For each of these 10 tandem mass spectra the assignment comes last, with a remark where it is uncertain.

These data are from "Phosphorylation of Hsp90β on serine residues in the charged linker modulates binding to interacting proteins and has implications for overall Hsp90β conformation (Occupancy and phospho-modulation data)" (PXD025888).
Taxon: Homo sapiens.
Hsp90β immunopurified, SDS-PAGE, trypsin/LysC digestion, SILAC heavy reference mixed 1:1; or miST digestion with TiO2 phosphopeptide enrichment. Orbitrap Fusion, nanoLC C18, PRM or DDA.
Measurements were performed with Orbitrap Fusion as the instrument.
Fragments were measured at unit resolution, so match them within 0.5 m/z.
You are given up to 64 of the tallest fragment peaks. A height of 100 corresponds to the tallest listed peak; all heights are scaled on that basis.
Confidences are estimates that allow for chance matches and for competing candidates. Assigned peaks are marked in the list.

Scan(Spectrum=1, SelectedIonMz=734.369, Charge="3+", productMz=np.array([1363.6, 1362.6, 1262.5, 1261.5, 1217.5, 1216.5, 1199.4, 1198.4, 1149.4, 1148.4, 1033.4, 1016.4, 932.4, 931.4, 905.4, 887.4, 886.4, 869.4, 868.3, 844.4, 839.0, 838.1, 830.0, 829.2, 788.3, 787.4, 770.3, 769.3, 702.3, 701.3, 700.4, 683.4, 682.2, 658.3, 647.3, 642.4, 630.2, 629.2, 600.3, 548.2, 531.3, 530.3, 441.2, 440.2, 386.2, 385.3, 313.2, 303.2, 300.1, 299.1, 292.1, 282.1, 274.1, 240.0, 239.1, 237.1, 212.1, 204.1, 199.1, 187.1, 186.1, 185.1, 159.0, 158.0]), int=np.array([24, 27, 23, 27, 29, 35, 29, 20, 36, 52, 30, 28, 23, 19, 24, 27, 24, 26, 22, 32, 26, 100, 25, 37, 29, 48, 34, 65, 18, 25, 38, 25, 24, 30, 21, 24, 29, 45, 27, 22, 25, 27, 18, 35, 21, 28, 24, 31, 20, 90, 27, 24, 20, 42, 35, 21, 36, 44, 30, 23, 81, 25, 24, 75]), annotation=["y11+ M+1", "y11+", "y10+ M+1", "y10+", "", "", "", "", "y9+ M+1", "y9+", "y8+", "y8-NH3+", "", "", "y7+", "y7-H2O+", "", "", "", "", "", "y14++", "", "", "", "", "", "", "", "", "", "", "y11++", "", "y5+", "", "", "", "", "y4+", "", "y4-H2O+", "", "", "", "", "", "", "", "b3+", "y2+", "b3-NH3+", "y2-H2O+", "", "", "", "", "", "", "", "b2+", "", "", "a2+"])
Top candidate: NALLDPNTTLDQEEVQQHK(+8.01) (confidence 0.99)
Formula: C86[13C]6H149N25[15N]2O35
Protein match: Forkhead box protein J3 (FOXJ3, Q9UPW0)

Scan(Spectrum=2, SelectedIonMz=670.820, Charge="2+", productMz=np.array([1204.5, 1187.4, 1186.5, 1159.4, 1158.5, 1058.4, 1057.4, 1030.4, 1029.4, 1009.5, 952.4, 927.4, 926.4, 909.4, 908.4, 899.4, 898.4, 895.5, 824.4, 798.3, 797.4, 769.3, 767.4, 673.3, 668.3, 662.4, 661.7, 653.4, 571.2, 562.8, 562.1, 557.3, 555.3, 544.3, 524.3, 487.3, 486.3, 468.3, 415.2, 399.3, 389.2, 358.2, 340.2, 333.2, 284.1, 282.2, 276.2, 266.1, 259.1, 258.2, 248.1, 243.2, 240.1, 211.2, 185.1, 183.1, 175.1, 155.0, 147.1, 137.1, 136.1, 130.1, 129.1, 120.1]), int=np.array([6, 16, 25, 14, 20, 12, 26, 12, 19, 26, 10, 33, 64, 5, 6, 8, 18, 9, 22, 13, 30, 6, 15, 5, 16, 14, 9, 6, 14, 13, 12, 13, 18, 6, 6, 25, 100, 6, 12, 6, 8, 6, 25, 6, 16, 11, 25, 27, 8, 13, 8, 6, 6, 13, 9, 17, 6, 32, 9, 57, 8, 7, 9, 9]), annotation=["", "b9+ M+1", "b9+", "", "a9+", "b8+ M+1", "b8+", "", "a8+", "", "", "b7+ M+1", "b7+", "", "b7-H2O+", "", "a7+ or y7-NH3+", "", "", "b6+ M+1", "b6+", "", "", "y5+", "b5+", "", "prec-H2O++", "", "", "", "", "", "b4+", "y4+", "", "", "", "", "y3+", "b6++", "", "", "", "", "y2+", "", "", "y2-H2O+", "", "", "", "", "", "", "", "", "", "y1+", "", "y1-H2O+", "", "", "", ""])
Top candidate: R(+10.01)MQEIEEMEK(+8.01) (confidence 0.99)
Formula: C41[13C]12H91N9[15N]6O20S2
Protein match: SRSF protein kinase 1 (SRPK1, Q96SB4)

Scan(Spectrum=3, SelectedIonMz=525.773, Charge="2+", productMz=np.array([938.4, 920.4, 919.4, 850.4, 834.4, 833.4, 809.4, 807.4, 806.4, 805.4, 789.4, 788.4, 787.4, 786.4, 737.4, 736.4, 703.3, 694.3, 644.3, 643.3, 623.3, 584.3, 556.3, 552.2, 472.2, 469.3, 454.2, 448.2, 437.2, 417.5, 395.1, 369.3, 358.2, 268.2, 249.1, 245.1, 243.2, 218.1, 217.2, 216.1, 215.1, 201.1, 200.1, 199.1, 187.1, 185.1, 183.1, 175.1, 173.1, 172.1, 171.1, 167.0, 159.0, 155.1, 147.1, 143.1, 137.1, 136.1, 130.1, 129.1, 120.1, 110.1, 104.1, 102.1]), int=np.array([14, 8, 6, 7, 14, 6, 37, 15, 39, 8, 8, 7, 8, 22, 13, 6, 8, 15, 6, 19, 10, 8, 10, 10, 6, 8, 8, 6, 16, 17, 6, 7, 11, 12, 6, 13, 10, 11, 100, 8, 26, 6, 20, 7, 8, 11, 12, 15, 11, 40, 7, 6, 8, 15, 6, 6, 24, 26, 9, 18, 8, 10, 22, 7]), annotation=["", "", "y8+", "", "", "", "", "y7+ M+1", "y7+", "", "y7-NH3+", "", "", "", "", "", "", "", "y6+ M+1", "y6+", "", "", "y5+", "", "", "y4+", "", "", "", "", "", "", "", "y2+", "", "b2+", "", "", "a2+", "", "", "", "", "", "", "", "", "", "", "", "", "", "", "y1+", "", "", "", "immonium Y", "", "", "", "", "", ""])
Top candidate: MIYSSSNLK(+8.01) (confidence 0.99)
Formula: C39[13C]6H75N9[15N]2O15S
Protein match: RNA-binding protein 27 (RBM27, Q9P2N5)

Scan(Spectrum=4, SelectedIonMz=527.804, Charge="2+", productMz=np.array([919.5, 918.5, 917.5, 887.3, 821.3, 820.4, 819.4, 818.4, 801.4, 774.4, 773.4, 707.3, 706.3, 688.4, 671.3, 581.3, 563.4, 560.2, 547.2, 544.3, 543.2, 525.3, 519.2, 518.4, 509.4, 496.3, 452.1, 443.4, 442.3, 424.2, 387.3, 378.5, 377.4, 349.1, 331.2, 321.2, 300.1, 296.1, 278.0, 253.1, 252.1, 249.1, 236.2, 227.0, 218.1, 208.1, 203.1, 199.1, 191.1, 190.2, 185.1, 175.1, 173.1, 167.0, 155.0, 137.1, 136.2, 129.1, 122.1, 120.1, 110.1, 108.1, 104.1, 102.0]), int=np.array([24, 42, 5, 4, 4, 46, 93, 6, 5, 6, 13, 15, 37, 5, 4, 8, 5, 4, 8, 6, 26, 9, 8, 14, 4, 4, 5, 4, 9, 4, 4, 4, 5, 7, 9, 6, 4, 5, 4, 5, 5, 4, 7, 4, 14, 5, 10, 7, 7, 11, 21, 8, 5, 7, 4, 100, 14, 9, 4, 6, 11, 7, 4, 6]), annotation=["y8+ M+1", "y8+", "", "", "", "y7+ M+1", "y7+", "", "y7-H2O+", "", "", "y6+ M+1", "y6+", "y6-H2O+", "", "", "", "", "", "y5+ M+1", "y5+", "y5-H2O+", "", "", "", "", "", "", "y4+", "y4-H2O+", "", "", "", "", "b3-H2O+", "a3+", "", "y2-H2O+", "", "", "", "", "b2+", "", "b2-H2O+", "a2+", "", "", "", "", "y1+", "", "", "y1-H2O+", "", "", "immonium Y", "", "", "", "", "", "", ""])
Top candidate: K(+8.01)VLYTGAER(+10.01) (confidence 0.99)
Formula: C34[13C]12H77N7[15N]6O14
Protein match: Microprocessor complex subunit DGCR8 (DGCR8, Q8WYQ5)

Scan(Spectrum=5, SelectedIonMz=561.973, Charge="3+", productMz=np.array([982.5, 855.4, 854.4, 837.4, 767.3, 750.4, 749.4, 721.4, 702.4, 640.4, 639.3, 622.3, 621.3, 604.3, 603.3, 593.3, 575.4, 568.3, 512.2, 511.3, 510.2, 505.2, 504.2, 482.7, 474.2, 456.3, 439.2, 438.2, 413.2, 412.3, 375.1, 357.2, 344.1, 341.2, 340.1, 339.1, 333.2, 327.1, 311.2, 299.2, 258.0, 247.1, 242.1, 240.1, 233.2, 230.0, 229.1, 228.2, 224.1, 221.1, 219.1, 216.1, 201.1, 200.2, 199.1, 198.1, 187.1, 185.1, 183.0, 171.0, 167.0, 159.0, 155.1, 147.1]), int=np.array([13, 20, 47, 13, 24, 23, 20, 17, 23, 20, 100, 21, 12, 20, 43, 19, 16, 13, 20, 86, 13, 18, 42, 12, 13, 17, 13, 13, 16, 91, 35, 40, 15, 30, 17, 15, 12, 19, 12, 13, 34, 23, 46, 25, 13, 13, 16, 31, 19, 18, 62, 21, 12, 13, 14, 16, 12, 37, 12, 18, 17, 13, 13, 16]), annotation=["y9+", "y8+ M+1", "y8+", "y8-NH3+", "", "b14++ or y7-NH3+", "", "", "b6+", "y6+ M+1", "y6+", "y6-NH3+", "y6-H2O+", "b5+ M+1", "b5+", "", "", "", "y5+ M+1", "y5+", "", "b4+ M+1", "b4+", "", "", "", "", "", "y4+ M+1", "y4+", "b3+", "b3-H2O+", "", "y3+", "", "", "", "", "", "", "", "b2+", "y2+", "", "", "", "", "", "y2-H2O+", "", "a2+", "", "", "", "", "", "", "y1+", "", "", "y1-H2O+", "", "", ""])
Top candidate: FVQEVVQSQQVAVGR(+10.01) (confidence 0.99)
Formula: C67[13C]6H120N18[15N]4O23
Protein match: Rho guanine nucleotide exchange factor 1 (ARHGEF1, Q92888)

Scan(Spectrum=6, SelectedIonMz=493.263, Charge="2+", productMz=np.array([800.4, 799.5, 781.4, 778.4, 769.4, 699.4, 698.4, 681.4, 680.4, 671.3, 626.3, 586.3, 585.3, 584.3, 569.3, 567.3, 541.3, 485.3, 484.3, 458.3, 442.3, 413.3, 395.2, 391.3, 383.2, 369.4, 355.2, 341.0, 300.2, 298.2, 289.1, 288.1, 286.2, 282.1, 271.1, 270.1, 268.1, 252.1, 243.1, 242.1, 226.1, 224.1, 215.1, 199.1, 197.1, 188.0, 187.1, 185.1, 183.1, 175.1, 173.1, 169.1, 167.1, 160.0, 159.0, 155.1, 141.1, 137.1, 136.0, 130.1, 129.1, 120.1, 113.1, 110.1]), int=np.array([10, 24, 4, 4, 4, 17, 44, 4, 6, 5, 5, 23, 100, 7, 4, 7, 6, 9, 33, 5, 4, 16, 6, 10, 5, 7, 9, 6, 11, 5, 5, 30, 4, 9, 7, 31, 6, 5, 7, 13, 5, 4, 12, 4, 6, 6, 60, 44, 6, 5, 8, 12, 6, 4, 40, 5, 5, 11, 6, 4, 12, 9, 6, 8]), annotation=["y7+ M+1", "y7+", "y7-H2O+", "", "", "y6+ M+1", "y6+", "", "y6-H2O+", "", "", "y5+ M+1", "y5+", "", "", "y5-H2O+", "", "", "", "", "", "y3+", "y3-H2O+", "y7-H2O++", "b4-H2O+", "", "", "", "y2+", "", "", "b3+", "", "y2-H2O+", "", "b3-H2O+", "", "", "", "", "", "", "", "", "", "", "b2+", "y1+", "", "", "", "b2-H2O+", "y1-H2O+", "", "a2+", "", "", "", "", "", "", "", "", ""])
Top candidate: DATLTALDR(+10.01) (confidence 0.99)
Formula: C34[13C]6H70N8[15N]4O16
Protein match: Trifunctional enzyme subunit alpha, mitochondrial (HADHA, P40939)

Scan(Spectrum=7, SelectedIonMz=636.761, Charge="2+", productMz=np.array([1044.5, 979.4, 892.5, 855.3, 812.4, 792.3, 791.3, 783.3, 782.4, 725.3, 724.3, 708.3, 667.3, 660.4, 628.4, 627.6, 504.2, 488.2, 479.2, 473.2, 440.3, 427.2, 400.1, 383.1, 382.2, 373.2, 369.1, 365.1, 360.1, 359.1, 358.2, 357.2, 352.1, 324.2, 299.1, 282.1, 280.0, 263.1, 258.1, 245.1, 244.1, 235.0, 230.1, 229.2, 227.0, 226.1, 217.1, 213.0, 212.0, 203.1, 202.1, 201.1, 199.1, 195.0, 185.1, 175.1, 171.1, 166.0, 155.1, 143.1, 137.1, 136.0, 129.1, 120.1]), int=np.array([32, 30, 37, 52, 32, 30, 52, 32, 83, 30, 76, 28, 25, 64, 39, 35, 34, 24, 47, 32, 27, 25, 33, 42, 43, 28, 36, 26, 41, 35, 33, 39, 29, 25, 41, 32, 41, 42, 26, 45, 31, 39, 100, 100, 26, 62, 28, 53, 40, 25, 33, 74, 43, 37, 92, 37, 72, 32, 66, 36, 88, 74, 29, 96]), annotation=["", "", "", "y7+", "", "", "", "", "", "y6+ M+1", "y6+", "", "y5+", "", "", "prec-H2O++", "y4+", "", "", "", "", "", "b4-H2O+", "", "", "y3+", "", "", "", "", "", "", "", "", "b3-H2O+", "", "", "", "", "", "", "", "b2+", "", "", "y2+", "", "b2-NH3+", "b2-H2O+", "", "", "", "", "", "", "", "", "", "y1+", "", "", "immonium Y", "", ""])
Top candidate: DNSTMGYMM(+15.99)AK(+8.01) (confidence 0.50) / DNSTMGYM(+15.99)MAK(+8.01) (confidence 0.45)

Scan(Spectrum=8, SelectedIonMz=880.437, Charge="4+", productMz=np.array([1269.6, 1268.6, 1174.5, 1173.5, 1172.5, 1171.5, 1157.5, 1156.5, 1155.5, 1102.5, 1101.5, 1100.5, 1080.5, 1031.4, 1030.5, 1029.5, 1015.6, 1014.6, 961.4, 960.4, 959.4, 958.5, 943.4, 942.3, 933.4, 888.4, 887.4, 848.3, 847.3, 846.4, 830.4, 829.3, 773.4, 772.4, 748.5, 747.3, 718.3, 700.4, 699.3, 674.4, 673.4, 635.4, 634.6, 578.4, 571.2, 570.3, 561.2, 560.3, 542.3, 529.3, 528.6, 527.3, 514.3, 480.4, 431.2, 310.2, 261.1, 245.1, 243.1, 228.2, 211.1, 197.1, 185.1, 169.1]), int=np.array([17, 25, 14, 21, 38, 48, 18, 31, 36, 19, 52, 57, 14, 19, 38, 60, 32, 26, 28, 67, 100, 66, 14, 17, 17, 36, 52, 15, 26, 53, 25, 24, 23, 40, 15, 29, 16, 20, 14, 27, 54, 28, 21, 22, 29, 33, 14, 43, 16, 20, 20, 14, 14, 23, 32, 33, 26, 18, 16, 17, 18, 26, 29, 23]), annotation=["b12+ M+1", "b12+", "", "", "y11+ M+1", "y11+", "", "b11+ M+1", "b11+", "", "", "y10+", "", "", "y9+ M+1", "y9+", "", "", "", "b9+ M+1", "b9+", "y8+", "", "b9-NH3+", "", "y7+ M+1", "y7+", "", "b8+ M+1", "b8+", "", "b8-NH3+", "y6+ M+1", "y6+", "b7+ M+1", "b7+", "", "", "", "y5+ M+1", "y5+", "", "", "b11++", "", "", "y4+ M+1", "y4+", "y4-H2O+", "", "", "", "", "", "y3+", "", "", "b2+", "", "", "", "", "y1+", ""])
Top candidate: FPDMAANVIPVLMEFLSDNNEAAAADVLEFVR(+10.01) (confidence 0.98)
Formula: C151[13C]6H242N34[15N]4O49S2
Protein match: Coatomer subunit beta (COPB1, P53618)

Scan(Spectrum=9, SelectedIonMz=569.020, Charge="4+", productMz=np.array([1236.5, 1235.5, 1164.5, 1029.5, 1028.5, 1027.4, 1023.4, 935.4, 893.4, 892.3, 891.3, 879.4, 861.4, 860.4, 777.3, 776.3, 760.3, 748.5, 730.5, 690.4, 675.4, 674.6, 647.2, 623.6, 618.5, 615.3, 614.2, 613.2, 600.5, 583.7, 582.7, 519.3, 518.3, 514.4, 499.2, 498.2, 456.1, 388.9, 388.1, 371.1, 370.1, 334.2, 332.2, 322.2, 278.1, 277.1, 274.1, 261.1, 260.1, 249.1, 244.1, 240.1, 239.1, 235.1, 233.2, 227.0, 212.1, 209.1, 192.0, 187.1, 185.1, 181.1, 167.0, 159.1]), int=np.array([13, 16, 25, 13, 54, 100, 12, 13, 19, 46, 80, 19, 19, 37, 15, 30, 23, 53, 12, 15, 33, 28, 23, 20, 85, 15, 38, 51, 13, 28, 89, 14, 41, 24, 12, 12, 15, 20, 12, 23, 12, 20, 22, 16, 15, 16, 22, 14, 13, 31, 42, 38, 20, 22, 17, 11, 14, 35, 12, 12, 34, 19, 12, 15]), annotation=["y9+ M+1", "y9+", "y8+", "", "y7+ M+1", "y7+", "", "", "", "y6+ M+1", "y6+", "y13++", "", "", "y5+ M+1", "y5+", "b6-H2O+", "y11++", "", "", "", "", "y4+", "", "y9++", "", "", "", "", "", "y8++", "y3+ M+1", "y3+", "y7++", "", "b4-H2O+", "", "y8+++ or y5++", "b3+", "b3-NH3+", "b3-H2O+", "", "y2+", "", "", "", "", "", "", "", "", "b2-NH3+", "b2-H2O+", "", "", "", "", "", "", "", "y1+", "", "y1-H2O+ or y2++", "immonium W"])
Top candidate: QQMQDFFLAHK(+8.01)DEEWFR(+10.01) (confidence 0.99)
Formula: C91[13C]12H143N21[15N]6O29S
Protein match: Serrate RNA effector molecule homolog (SRRT, Q9BXP5)

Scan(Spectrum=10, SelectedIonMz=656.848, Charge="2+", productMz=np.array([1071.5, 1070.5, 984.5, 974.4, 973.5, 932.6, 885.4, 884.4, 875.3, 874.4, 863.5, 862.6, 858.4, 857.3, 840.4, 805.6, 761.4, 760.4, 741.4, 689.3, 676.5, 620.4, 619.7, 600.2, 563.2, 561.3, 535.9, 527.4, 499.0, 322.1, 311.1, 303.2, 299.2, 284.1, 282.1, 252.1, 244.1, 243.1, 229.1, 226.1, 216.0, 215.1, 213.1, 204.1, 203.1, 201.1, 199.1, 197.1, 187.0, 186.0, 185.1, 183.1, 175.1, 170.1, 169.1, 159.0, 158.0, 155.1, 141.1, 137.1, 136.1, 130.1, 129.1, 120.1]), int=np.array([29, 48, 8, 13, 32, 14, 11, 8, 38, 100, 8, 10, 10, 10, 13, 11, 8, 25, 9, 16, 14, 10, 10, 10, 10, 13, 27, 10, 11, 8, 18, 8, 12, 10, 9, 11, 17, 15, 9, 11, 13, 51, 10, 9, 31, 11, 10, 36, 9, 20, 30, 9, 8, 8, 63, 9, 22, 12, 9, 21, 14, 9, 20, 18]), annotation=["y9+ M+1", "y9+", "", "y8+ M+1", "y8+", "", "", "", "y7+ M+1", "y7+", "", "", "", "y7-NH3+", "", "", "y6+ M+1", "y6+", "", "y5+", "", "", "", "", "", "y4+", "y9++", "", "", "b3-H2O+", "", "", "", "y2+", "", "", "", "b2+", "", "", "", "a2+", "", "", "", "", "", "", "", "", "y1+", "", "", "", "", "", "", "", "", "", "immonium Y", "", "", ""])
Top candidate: ELPVNAQNYVR(+10.01) (confidence 0.99)
Formula: C51[13C]6H91N13[15N]4O18
Protein match: Adenylosuccinate synthetase isozyme 2 (ADSS2, P30520)